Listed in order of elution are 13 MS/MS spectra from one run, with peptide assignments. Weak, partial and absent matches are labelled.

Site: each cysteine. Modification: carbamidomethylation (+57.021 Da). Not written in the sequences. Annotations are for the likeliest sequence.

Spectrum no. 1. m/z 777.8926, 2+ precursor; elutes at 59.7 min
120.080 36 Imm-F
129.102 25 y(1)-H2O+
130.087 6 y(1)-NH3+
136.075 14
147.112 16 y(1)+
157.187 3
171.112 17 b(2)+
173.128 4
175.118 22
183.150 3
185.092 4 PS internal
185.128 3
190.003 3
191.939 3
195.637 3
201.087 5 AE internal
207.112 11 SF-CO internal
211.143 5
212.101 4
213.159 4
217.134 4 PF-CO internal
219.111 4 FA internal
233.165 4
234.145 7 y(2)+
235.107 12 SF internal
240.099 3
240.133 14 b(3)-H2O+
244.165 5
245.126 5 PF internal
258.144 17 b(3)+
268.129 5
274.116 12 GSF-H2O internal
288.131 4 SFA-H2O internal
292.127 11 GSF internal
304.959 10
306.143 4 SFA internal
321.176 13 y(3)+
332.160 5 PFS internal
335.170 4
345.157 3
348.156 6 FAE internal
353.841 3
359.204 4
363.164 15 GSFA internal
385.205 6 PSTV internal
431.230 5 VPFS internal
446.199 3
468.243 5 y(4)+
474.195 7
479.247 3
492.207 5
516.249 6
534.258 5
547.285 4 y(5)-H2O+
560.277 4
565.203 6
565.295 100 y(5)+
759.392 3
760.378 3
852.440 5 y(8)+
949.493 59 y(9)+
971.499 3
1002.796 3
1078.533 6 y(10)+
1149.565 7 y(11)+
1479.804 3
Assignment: IGSFAEPSTVPFSSK with an M+1 precursor (99%)
Explained intensity: 73% | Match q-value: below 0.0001 | From protein: Histone-lysine N-methyltransferase 2A (Kmt2a, P55200) | Observed mass: 1553.771 Da (M+1 peak)

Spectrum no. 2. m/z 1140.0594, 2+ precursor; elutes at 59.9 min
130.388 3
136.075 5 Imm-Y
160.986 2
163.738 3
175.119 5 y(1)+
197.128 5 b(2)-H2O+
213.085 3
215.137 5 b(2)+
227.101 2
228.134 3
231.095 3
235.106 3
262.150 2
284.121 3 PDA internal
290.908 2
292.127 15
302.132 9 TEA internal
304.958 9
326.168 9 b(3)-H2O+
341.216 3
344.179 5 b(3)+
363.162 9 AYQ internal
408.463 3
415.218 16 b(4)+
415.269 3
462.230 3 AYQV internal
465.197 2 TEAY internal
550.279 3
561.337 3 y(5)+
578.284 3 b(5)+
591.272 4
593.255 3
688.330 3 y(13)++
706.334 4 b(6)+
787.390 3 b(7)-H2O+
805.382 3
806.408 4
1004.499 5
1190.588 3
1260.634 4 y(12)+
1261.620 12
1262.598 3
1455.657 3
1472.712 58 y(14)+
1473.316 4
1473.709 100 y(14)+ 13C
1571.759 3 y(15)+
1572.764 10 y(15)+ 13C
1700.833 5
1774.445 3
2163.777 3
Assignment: LTEAYQVPDASVSSMHTALTR with an M+2 precursor (99%)
Explained intensity: 70% | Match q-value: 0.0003 | From protein: Acid sphingomyelinase-like phosphodiesterase 3b (Smpdl3b, P58242) | Observed mass: 2278.104 Da (M+2 peak)

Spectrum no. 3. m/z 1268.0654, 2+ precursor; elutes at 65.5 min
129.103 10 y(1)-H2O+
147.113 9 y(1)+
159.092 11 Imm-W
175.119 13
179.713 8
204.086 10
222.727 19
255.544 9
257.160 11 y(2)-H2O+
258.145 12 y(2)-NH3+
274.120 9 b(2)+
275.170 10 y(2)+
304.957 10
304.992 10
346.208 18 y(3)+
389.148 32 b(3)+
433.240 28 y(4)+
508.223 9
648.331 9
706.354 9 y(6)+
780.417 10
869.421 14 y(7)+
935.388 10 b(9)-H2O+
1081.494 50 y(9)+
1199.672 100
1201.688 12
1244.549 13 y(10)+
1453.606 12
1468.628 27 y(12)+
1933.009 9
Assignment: LCDFGSATTISHYPDYSWSAQK with an M+1 precursor (99%)
Explained intensity: 53% | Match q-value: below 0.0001 | From protein: Cyclin-G-associated kinase (Gak, Q99KY4) | Observed mass: 2534.116 Da (M+1 peak)

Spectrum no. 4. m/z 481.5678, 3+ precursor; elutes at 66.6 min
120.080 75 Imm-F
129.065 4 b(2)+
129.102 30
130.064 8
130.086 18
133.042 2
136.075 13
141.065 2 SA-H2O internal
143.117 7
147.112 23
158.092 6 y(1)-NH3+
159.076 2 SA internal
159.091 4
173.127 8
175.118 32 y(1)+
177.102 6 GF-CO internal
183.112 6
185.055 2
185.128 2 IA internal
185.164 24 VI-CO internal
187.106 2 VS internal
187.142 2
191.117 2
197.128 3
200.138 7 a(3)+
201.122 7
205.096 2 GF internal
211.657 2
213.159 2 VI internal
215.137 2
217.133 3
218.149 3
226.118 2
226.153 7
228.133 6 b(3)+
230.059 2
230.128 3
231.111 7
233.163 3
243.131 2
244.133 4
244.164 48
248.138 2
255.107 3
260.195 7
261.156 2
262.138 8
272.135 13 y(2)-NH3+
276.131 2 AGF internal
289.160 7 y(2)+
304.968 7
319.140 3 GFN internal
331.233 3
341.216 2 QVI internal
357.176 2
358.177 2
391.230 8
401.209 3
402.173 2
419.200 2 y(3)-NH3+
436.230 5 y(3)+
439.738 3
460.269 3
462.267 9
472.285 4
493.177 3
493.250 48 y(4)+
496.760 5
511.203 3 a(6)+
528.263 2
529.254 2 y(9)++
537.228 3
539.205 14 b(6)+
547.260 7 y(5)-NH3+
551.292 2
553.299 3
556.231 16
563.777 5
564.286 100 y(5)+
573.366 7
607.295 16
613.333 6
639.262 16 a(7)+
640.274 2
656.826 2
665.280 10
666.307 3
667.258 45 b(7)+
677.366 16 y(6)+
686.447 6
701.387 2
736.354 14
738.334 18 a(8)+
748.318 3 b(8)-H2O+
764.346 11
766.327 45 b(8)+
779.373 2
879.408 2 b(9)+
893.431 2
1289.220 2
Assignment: GAVSAEQVIAGFNR, carrying an aluminium ion in place of three protons (+23.958 Da) at an undetermined site (90%)
From protein: Prefoldin subunit 2 (Pfdn2, O70591) | Observed mass: 1441.682 Da

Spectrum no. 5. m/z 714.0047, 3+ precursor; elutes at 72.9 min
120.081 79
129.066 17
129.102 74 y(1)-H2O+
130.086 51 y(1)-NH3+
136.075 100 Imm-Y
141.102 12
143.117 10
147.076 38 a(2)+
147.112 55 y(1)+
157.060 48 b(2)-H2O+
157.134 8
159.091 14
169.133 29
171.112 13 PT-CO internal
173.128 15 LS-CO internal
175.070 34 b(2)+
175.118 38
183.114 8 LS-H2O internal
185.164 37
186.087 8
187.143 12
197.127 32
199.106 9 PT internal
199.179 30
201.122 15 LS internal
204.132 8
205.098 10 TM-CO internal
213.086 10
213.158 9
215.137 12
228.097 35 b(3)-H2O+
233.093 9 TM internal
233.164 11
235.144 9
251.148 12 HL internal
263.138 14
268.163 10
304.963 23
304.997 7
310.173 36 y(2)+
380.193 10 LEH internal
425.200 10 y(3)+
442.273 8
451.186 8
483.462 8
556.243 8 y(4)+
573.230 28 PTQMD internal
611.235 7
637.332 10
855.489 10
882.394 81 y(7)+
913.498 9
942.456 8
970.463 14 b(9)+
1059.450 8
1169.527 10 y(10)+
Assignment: SSATMLEHLSSLPTQMDYK with an M+1 precursor (90%)
Explained intensity: 58% | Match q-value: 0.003 | From protein: Signal peptidase complex subunit 1 (Spcs1, Q9D958) | Observed mass: 2138.992 Da (M+1 peak)

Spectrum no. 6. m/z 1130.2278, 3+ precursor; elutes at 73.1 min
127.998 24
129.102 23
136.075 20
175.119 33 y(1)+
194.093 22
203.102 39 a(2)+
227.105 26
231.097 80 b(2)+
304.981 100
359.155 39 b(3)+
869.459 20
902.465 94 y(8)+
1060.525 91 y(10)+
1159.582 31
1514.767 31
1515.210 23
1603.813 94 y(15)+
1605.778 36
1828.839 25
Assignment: TEQPSPVVHSFPHPELPEAFVGTPISNTSQR with an M+3 precursor (60%)
Observed mass: 3387.662 Da (M+3 peak)

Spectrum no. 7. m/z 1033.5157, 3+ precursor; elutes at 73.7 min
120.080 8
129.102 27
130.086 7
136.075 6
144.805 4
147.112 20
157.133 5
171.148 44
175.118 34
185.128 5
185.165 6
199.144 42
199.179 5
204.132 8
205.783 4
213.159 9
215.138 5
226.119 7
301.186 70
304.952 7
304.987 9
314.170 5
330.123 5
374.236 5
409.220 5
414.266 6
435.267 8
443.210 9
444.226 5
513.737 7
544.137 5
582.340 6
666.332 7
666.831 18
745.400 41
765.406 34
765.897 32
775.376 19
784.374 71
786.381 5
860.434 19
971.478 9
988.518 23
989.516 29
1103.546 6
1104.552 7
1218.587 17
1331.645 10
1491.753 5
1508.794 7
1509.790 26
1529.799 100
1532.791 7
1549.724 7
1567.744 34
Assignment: none found
Observed mass: 3097.525 Da

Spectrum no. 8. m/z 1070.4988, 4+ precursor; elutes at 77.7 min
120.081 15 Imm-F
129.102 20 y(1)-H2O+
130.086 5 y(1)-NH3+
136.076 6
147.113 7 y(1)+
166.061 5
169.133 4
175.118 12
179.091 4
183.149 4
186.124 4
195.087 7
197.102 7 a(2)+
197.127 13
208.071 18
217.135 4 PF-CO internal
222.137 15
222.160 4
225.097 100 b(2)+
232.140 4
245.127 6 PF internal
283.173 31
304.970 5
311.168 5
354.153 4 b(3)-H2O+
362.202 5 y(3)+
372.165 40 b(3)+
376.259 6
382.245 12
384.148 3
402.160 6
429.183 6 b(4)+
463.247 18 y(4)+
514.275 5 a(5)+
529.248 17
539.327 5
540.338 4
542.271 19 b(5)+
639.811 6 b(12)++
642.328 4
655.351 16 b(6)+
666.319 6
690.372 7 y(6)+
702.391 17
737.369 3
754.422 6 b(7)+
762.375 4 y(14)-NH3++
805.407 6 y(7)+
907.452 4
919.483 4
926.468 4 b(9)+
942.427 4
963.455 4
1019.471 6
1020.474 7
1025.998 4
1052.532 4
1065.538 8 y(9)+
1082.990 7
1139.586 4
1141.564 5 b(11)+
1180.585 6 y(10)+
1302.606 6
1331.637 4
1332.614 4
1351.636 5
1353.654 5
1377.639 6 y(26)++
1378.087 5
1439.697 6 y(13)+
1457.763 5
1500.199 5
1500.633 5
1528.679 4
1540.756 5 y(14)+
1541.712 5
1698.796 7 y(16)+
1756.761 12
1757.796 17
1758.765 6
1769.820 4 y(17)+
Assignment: SHFGLIVGDSQHPFPFSGDETNHASATSTADFLDQVTSQK with an M+3 precursor (98%)
Explained intensity: 50% | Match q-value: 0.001 | Observed mass: 4277.966 Da (M+3 peak)

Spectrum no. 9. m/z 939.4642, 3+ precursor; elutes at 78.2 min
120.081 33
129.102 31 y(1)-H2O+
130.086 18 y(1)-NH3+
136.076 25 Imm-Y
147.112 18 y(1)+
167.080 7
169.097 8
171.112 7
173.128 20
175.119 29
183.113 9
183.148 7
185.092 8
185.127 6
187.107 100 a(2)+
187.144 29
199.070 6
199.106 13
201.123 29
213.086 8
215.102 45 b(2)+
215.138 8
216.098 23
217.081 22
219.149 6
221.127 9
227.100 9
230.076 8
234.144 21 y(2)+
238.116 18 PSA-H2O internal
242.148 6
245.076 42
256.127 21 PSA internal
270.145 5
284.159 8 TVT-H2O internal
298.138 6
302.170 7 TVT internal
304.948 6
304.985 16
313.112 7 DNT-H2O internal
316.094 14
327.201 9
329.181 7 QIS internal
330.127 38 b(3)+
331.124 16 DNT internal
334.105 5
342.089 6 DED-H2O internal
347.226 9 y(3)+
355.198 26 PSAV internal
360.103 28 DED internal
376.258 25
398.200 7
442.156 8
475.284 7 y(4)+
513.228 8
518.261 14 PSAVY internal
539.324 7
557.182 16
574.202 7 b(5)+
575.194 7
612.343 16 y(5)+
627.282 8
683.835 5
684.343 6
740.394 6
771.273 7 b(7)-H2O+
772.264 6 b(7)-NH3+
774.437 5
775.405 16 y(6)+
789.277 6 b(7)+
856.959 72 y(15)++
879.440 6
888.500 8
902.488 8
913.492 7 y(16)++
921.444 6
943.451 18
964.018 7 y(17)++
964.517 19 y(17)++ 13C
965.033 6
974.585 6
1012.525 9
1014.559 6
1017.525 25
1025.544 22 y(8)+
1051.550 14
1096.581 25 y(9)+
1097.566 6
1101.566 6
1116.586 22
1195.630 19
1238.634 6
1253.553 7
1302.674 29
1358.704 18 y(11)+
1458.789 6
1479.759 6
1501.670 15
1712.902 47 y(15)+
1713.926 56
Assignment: DVDEDNTVTIPSAVYVAHLYHQISK with an M+2 precursor (99%)
Explained intensity: 48% | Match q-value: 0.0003 | From protein: Kinetochore protein Spc24 (Spc24, Q9D083) | Observed mass: 2815.371 Da (M+2 peak)

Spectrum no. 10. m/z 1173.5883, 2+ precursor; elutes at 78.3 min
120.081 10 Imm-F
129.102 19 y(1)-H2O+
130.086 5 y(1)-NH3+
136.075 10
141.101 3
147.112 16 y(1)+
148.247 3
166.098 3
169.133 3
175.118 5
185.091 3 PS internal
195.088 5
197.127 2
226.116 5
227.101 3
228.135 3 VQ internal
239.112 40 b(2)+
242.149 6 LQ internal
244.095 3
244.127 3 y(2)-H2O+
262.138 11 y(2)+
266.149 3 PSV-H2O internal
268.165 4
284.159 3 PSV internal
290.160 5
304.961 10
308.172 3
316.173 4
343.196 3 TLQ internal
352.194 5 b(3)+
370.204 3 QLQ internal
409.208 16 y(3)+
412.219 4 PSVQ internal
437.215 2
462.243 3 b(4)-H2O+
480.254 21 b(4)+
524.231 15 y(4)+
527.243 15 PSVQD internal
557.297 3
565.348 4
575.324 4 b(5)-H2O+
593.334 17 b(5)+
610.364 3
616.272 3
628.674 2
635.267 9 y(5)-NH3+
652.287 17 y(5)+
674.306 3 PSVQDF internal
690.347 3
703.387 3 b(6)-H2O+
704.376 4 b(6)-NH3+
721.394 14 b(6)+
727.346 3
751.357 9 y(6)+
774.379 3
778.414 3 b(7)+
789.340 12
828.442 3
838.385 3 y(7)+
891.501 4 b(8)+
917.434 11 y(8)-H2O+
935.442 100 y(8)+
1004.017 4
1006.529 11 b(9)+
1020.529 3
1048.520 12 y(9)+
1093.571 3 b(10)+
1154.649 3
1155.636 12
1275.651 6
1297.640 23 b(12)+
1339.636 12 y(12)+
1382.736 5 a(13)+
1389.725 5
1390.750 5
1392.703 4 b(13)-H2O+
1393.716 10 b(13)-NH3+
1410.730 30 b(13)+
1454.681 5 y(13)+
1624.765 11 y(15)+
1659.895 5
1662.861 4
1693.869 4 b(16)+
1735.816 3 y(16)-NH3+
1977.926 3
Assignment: HTLQLQGLDSGFIPSVQDFDK with an M+1 precursor (99%)
Explained intensity: 77% | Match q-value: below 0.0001 | From protein: Oxysterol-binding protein-related protein 9 (Osbpl9, A2A8Z1) | Observed mass: 2345.162 Da (M+1 peak)

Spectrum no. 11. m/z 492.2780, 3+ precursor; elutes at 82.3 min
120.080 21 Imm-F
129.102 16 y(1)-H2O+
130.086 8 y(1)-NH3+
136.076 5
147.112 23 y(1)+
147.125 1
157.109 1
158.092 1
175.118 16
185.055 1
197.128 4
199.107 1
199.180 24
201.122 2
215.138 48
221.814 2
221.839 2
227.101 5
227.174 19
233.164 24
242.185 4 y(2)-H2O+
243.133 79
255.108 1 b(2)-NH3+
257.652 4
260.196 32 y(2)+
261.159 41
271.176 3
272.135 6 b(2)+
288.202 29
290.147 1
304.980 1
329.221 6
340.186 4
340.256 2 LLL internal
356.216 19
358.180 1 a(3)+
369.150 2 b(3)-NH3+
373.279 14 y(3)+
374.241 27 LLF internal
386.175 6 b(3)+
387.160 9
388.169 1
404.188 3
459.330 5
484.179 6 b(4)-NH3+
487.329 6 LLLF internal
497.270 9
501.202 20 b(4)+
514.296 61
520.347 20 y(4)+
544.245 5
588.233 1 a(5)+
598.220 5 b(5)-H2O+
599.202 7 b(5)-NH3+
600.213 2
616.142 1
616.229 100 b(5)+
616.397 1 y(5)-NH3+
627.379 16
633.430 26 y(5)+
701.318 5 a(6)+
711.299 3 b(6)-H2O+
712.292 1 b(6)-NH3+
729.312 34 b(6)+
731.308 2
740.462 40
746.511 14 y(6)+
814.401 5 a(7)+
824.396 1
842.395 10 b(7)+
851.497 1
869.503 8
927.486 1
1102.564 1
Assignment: RDNN(+0.98)DLLLFILK (65%) / RDN(+0.98)NDLLLFILK (35%)
The doubt is over which residue is modified.
From protein: DNA replication licensing factor MCM2 (Mcm2, P97310) | Observed mass: 1473.812 Da

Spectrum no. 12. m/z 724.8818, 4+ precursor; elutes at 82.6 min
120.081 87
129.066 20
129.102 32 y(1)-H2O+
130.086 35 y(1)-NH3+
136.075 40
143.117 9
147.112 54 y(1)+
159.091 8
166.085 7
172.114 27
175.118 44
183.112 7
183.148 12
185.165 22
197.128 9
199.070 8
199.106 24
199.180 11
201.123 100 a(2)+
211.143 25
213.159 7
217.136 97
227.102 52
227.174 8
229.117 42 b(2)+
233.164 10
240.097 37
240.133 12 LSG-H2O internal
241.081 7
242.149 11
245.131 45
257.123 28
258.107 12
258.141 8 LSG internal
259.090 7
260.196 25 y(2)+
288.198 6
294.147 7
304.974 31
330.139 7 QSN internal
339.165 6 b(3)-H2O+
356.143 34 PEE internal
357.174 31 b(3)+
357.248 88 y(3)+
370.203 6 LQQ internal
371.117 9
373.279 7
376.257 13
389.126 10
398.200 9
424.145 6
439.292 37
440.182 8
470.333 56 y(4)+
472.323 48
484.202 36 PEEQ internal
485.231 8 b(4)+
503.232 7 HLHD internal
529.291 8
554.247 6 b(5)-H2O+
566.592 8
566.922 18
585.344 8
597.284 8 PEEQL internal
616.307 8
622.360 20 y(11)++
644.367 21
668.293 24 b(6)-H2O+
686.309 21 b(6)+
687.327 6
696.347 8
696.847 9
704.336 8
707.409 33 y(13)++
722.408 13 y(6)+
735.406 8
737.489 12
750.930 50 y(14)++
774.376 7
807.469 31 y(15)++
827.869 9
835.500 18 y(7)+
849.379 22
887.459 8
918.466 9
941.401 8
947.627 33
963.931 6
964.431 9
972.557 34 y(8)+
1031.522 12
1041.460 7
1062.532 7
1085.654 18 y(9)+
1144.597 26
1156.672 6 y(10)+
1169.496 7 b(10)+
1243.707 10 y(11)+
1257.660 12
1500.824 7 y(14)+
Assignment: DLQQSNPEEQLLSGISALHLHDLPLK with an M+1 precursor (99%)
Explained intensity: 43% | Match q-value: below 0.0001 | From protein: Flap endonuclease GEN homolog 1 (Gen1, Q8BMI4) | Observed mass: 2895.498 Da (M+1 peak)

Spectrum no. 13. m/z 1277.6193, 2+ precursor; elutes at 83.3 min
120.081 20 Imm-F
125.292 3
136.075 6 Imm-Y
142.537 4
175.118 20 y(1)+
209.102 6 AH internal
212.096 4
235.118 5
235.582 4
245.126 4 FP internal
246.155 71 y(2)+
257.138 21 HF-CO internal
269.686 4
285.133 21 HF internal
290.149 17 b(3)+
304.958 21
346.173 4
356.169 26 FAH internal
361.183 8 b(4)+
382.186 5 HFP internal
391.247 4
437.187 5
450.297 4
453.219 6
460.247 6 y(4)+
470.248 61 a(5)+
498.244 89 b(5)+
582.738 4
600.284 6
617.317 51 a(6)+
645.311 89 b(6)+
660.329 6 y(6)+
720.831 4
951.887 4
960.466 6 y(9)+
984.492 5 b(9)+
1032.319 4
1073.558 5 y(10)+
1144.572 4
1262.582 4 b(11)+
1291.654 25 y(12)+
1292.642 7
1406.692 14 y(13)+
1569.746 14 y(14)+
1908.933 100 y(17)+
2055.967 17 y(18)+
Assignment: AAFAHFPELYDFALSNVAEVDAR with an M+1 precursor (99%)
Explained intensity: 88% | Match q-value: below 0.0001 | From protein: RNA helicase aquarius (Aqr, Q8CFQ3) | Observed mass: 2553.224 Da (M+1 peak)

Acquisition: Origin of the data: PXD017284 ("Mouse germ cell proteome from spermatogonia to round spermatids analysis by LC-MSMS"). The sample was obtained from Mus musculus. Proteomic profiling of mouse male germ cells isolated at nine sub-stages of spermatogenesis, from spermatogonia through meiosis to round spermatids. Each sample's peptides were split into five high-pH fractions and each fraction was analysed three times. Sample conditions: material: male germ cells; fraction: fraction 3. Proteins were digested with trypsin. Data were collected with HCD fragmentation on Q Exactive HF.